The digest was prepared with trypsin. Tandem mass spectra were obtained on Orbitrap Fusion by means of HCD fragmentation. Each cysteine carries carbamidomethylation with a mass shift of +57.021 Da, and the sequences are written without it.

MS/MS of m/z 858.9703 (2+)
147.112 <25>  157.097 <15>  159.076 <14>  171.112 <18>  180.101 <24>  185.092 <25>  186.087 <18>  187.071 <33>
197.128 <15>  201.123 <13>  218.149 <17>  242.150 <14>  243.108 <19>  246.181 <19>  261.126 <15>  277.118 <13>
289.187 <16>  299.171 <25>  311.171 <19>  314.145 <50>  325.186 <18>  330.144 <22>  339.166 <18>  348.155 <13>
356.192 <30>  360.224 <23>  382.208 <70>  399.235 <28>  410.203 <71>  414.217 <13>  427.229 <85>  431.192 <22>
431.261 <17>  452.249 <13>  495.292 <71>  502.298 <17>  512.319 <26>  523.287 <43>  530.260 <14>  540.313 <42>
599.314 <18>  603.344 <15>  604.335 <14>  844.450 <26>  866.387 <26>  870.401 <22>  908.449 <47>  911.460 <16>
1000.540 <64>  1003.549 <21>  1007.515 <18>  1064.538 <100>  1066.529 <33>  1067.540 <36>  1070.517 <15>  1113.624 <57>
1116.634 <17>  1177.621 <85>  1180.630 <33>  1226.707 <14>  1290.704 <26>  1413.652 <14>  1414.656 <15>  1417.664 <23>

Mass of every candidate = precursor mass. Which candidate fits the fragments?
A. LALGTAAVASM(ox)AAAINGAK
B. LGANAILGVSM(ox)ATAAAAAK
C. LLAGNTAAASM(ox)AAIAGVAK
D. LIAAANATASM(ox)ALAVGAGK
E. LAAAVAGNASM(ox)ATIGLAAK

B - LGANAILGVSM(ox)ATAAAAAK. Series b and y, matched ions: 3 for A, 17 for B, 2 for C, 3 for D and 3 for E.

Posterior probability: 0.99
Identified fragments: {"1064.538": "y12", "1177.621": "y13", "427.229": "b5", "410.203": "b5-NH3", "1000.540": "y12-CH4SO", "1113.624": "y13-CH4SO", "314.145": "int GANA", "908.449": "y10", "523.287": "b6-NH3", "540.313": "b6", "356.192": "b4", "399.235": "a5", "512.319": "a6", "1290.704": "y14", "844.450": "y10-CH4SO", "299.171": "int NAI", "147.112": "y1", "360.224": "y4", "243.108": "int GAN", "339.166": "b4-NH3", "1007.515": "y11", "186.087": "int AN", "171.112": "b2", "431.261": "y5", "502.298": "y6", "218.149": "y2", "289.187": "y3", "157.097": "int GV", "603.344": "y7", "1226.707": "y14-CH4SO", "242.150": "b3", "201.123": "y2-NH3"}